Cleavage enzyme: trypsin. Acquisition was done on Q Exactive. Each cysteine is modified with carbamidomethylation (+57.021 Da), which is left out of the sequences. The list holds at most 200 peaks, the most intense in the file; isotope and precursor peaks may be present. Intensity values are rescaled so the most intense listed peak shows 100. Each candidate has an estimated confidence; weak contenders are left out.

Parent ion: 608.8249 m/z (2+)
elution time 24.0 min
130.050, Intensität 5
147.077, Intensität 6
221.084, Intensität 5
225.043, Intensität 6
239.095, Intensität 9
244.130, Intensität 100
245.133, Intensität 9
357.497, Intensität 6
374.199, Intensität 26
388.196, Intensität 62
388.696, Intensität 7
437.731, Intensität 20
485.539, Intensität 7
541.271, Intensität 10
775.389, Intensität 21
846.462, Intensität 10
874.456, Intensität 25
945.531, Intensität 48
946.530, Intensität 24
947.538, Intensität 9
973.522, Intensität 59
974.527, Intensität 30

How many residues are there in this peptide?
It has 11 residues.

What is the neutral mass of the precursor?
Subtract 1.00728 from the m/z and multiply the result by 2: 1215.635 Da.

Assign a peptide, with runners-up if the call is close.
1. RPASEPHVVPQ (prob. 0.99)

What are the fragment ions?
y1	147.077
y2	244.130
b5	541.271
b7	775.389
b7(2+)	388.196
b8	874.456
b8(2+)	437.731
b9	973.522
y1-NH3	130.050
a8	846.462
a9	945.531
y2 13C	245.133
b7(2+) 13C	388.696
a9 13C	946.530
a9 13C2	947.538
b9 13C	974.527

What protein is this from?
Titin (Ttn, A2ASS6), residues 753 to 763.

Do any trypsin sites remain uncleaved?
Zero missed sites.